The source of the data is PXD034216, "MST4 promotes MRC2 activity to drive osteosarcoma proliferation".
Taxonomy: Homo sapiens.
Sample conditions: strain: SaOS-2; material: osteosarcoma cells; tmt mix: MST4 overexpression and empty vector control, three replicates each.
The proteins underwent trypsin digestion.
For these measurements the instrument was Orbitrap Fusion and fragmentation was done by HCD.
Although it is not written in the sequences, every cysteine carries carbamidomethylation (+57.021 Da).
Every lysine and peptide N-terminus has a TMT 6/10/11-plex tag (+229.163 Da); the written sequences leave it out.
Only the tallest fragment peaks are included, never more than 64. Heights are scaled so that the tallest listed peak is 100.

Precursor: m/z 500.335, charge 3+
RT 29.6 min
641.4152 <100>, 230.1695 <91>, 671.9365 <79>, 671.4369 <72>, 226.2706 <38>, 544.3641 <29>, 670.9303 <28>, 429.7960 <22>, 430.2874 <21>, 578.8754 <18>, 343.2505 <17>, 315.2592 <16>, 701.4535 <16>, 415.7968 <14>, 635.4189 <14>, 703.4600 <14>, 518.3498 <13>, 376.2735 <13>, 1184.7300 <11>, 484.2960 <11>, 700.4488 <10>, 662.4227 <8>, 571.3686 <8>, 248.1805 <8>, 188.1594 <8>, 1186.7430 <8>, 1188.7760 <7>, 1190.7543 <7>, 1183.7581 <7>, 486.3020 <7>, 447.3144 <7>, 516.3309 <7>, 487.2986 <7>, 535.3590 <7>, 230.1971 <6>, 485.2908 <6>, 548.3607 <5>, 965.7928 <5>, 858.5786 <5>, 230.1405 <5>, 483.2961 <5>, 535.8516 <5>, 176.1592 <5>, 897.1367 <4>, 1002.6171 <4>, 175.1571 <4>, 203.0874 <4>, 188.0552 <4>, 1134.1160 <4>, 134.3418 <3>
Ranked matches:
1) LSAKPPAK (prob. 99%)
Modifications: only the fixed ones
Molecular formula: C61[13C]12H126N13[15N]3O16
Calculated mass: 1497.9851 Da
Matched intensity: 43%
Backbone bonds with an ion: 6 of 7
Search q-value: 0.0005
Protein's organism: Homo sapiens
Precursor neutral mass: 1497.983 Da
Residues the ladder does not order: A3-K4
Ion assignments: y1 at 376.2735, y2 at 447.3144, y3 at 544.3641, y4 at 641.4152, y6²⁺ at 535.3590, y7²⁺ at 578.8754, b1 at 343.2505, b2 at 430.2874, b4 at 858.5786, b4²⁺ at 429.7960, a1 at 315.2592, SAK internal at 516.3309, intact tag at 230.1695